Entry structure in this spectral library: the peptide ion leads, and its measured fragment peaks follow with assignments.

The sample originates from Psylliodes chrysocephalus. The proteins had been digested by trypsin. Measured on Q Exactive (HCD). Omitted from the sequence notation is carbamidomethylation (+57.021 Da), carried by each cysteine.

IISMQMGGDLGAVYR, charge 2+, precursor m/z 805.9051
mz 115.384 i 3
mz 115.394 i 2
mz 143.081 i 8
mz 143.118 i 2
mz 149.074 i 3
mz 153.841 i 2
mz 175.119 i 9 ann y1+
mz 191.085 i 15 ann int(SM-CO)
mz 199.180 i 74 ann a2+
mz 201.124 i 4 ann int(IS)
mz 219.080 i 15 ann int(SM)
mz 227.175 i 39 ann b2+
mz 230.076 i 1 ann int(GGD)
mz 232.111 i 3 ann int(MQ-CO)
mz 236.107 i 5
mz 243.080 i 2
mz 260.106 i 15 ann int(MQ)
mz 265.189 i 2
mz 296.196 i 23 ann b3-H2O+
mz 305.113 i 2
mz 314.154 i 3
mz 314.207 i 40 ann b3+
mz 329.128 i 3 ann int(SMQ-H2O)
mz 338.181 i 14 ann y2+
mz 347.138 i 31 ann int(SMQ)
mz 351.239 i 3
mz 369.251 i 5
mz 373.189 i 2
mz 391.145 i 1 ann int(MQM)
mz 399.239 i 4
mz 417.251 i 3 ann a4+
mz 427.238 i 6 ann b4-H2O+
mz 437.250 i 9 ann y3+
mz 442.209 i 1
mz 445.244 i 3 ann b4+
mz 460.164 i 2
mz 460.225 i 9 ann int(ISMQ)
mz 462.276 i 4
mz 472.148 i 3
mz 478.177 i 6 ann int(SMQM)
mz 508.287 i 5 ann y4+
mz 555.294 i 1 ann b5-H2O+
mz 565.308 i 21 ann y5+
mz 573.316 i 6
mz 574.779 i 13 ann y11-H2O++
mz 583.783 i 3 ann y11++
mz 591.264 i 4
mz 640.790 i 2 ann y12-NH3++
mz 678.393 i 35 ann y6+
mz 683.811 i 1 ann y13-H2O++
mz 704.345 i 3 ann b6+
mz 793.417 i 7 ann y7+
mz 796.906 i 2 ann precursor-H2O++
mz 850.442 i 19 ann y8+
mz 907.463 i 100 ann y9+
mz 1038.503 i 82 ann y10+
mz 1148.550 i 4 ann y11-H2O+
mz 1149.534 i 20 ann y11-NH3+
mz 1166.561 i 37 ann y11+
mz 1297.600 i 14 ann y12+
mz 1366.609 i 1
mz 1367.617 i 6 ann y13-NH3+
mz 1368.596 i 3
mz 1384.633 i 67 ann y13+
Probability correct: 99%

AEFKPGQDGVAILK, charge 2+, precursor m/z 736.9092
mz 110.072 i 7
mz 120.081 i 24 ann immonium F
mz 129.102 i 98 ann y1-H2O+
mz 130.086 i 8 ann y1-NH3+
mz 136.076 i 5
mz 147.113 i 18 ann y1+
mz 158.092 i 7
mz 159.091 i 18
mz 173.092 i 7 ann a2+
mz 175.119 i 38
mz 184.081 i 7
mz 184.103 i 8
mz 197.128 i 8
mz 199.180 i 6
mz 200.139 i 8
mz 201.087 i 30 ann b2+
mz 201.122 i 5
mz 219.134 i 4
mz 227.175 i 8
mz 229.119 i 10
mz 231.149 i 3
mz 233.165 i 4
mz 244.166 i 7
mz 246.156 i 54
mz 260.197 i 17 ann y2+
mz 261.158 i 3
mz 276.170 i 67
mz 283.141 i 4 ann int(PGQ)
mz 305.119 i 3
mz 305.160 i 12
mz 334.154 i 6
mz 344.157 i 3
mz 348.155 i 13 ann b3+
mz 356.134 i 3
mz 395.229 i 8
mz 398.164 i 4 ann int(PGQD)
mz 415.198 i 15
mz 474.213 i 9
mz 491.240 i 19
mz 499.290 i 11 ann y10++
mz 508.266 i 45
mz 530.769 i 4
mz 562.266 i 3
mz 563.337 i 18 ann y11++
mz 591.309 i 6
mz 600.409 i 12 ann y6+
mz 621.337 i 12
mz 625.293 i 11
mz 636.865 i 12 ann y12++
mz 715.434 i 3 ann y7+
mz 718.352 i 6
mz 719.356 i 17
mz 720.341 i 6
mz 851.458 i 7
mz 873.400 i 3 ann b8+
mz 900.509 i 3 ann y9+
mz 997.568 i 100 ann y10+
mz 1029.501 i 23 ann b10+
mz 1060.514 i 4
mz 1100.533 i 11 ann b11+
mz 1125.657 i 3 ann y11+
mz 1213.631 i 11 ann b12+
mz 1214.612 i 3
mz 1326.687 i 3 ann b13+
Probability correct: 99%

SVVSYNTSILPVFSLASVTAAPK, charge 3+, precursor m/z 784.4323
mz 169.133 i 42 ann int(PV-CO)
mz 173.129 i 13 ann int(SI-CO)
mz 187.108 i 96 ann b2+
mz 187.144 i 16
mz 197.128 i 39 ann int(PV)
mz 199.108 i 13
mz 201.124 i 14 ann int(SI)
mz 213.159 i 10
mz 215.139 i 12
mz 216.098 i 13 ann int(NT)
mz 227.103 i 20
mz 228.134 i 9
mz 244.165 i 62 ann y2+
mz 286.177 i 21 ann b3+
mz 315.202 i 26 ann y3+
mz 344.200 i 16 ann int(PVF)
mz 355.198 i 14 ann b4-H2O+
mz 356.146 i 20
mz 373.210 i 13 ann b4+
mz 386.243 i 11 ann y4+
mz 398.202 i 10
mz 412.219 i 9
mz 413.218 i 29
mz 431.228 i 12 ann int(PVFS)
mz 487.288 i 23 ann y5+
mz 518.261 i 13 ann b5-H2O+
mz 526.269 i 19
mz 583.319 i 9
mz 586.358 i 19 ann y6+
mz 630.286 i 10
mz 632.292 i 11
mz 644.372 i 16 ann y13++
mz 644.865 i 9
mz 648.298 i 12
mz 654.359 i 15
mz 673.388 i 67 ann y7+
mz 675.323 i 13
mz 712.350 i 10
mz 712.685 i 19
mz 744.428 i 100 ann y8+
mz 751.362 i 10 ann b7+
mz 752.377 i 11
mz 798.382 i 9
mz 802.365 i 9
mz 820.385 i 12 ann b8-H2O+
mz 838.398 i 11 ann b8+
mz 857.513 i 31 ann y9+
mz 878.463 i 9
mz 915.466 i 10
mz 916.443 i 11
mz 933.469 i 22 ann b9-H2O+
mz 944.542 i 40 ann y10+
mz 951.481 i 14 ann b9+
mz 1011.510 i 12
mz 1012.519 i 12
mz 1046.552 i 17 ann b10-H2O+
mz 1051.527 i 24
mz 1064.565 i 17 ann b10+
mz 1091.607 i 45 ann y11+
mz 1174.574 i 10
mz 1175.576 i 15
mz 1190.668 i 9 ann y12+
mz 1287.729 i 59 ann y13+
mz 1289.702 i 9
Probability correct: 99%

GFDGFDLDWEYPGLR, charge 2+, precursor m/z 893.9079
mz 175.119 i 13 ann y1+
mz 177.102 i 52 ann a2+
mz 201.124 i 5 ann int(DL-CO)
mz 205.097 i 27 ann b2+
mz 229.118 i 5 ann int(DL)
mz 240.097 i 7
mz 258.111 i 14
mz 263.102 i 10 ann int(FD)
mz 275.102 i 7
mz 276.120 i 4
mz 279.149 i 11
mz 302.113 i 6 ann b3-H2O+
mz 307.144 i 12
mz 320.124 i 39 ann b3+
mz 345.225 i 7 ann y3+
mz 357.177 i 7
mz 377.145 i 17 ann b4+
mz 404.197 i 22
mz 406.197 i 6
mz 417.141 i 4
mz 422.171 i 15
mz 425.250 i 14 ann y4-NH3+
mz 433.209 i 4 ann int(GFDL)
mz 435.151 i 21 ann int(DGFD)
mz 442.277 i 100 ann y4+
mz 478.209 i 7
mz 479.194 i 8 ann int(WEY)
mz 496.219 i 16 ann a5+
mz 502.225 i 4
mz 503.215 i 4
mz 518.242 i 9
mz 520.243 i 5
mz 524.215 i 6 ann b5+
mz 530.225 i 4 ann int(DLDW)
mz 537.198 i 6
mz 548.233 i 6
mz 593.234 i 4
mz 605.342 i 59 ann y5+
mz 621.230 i 8 ann b6-H2O+
mz 639.241 i 6 ann b6+
mz 663.261 i 4
mz 665.309 i 6
mz 734.389 i 37 ann y6+
mz 752.323 i 4 ann b7+
mz 778.401 i 4
mz 779.400 i 5
mz 849.342 i 4 ann b8-H2O+
mz 907.442 i 4
mz 908.438 i 7
mz 920.463 i 68 ann y7+
mz 1021.523 i 5
mz 1022.519 i 7
mz 1035.490 i 74 ann y8+
mz 1148.574 i 37 ann y9+
mz 1152.561 i 4
mz 1153.558 i 6
mz 1263.600 i 65 ann y10+
mz 1281.614 i 4
mz 1282.604 i 7
mz 1410.664 i 15 ann y11+
mz 1411.657 i 17 ann y11+ M+1
mz 1412.631 i 4
mz 1467.696 i 14 ann y12+
mz 1582.724 i 11 ann y13+
Probability correct: 99%

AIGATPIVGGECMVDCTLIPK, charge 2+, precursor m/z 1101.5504
mz 157.134 i 12 ann a2+
mz 175.119 i 5
mz 183.149 i 16 ann int(PI-CO)
mz 185.129 i 9 ann b2+
mz 204.087 i 13
mz 211.144 i 19 ann int(PI)
mz 212.103 i 7 ann int(GAT-H2O)
mz 226.155 i 10 ann y2-H2O+
mz 230.114 i 13 ann int(GAT)
mz 242.150 i 22 ann b3+
mz 244.165 i 100 ann y2+
mz 268.165 i 5
mz 283.140 i 26
mz 285.190 i 8 ann a4+
mz 298.176 i 4
mz 301.151 i 31
mz 310.211 i 12 ann int(PIV)
mz 312.192 i 7 ann int(TPI)
mz 313.186 i 14 ann b4+
mz 325.188 i 10
mz 357.250 i 14 ann y3+
mz 368.229 i 6
mz 369.214 i 11
mz 381.248 i 6
mz 386.240 i 13 ann a5+
mz 396.224 i 21 ann b5-H2O+
mz 411.260 i 5 ann int(TPIV)
mz 414.234 i 27 ann b5+
mz 482.296 i 6
mz 493.272 i 7 ann b6-H2O+
mz 511.285 i 7 ann b6+
mz 553.294 i 6 ann int(PIVGGE)
mz 606.363 i 8 ann b7-H2O+
mz 610.353 i 6
mz 624.373 i 11 ann b7+
mz 705.429 i 11 ann b8-H2O+
mz 723.442 i 11 ann b8+
mz 731.410 i 13 ann y6+
mz 789.866 i 7 ann y14++
mz 846.438 i 13 ann y7+
mz 894.938 i 47 ann y16++
mz 914.486 i 5
mz 943.445 i 7
mz 945.480 i 13
mz 945.954 i 6
mz 1058.459 i 7
mz 1092.538 i 6 ann precursor-H2O++
mz 1105.410 i 5
mz 1123.408 i 6
mz 1218.498 i 7
mz 1236.535 i 18
mz 1311.670 i 5
mz 1335.561 i 7
mz 1365.622 i 5 ann y11+
mz 1414.613 i 5
mz 1422.647 i 15 ann y12+
mz 1432.617 i 10
mz 1439.785 i 19
mz 1441.775 i 7
mz 1479.664 i 63 ann y13+
mz 1545.710 i 20
mz 1578.727 i 29 ann y14+
mz 1687.866 i 6
mz 1788.872 i 56 ann y16+
Probability correct: 99%